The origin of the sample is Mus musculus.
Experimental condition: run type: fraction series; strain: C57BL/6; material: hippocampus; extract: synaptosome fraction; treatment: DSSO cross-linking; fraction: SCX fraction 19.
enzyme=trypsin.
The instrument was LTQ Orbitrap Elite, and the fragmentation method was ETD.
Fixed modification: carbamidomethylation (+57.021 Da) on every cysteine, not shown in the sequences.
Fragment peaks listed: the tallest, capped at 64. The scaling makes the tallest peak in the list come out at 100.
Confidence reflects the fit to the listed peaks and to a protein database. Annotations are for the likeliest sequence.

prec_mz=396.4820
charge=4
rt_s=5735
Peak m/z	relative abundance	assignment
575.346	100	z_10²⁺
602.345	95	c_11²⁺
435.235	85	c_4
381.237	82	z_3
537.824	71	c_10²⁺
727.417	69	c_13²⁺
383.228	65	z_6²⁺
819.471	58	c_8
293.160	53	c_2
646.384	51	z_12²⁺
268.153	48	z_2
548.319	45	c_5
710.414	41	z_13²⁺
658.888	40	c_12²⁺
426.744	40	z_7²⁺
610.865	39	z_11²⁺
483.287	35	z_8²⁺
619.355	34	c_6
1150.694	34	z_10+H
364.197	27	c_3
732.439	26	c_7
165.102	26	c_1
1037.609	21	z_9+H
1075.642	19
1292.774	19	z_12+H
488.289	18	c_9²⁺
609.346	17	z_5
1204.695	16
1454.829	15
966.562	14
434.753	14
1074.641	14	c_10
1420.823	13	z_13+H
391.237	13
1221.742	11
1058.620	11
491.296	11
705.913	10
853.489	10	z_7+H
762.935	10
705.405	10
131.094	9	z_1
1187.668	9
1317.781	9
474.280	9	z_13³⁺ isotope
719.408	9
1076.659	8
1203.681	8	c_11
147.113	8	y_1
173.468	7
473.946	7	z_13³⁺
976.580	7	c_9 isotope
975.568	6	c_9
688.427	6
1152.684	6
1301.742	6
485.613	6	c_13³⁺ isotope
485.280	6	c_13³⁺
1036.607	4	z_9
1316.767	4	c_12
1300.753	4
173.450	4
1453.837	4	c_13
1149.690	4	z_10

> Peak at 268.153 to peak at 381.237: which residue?
The separation is 113.084, consistent with leucine or isoleucine (L/I) at residue mass 113.084.

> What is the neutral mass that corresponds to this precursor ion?
1581.899 Da, which is the difference m/z − 1.00728 multiplied by 4.

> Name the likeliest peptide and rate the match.
FQAALALSRVELHK, probability 99%

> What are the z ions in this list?
z1, z2, z3, z5, z6, z7, z8, z9, z10, z11, z12 and z13.

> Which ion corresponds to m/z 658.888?
The identity of the m/z 658.888 peak is c_12²⁺: the first 12 residues (FQAALALSRVEL), charge 2+.

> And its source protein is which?
KIF-binding protein (Kifbp, Q6ZPU9), residues 13 to 26.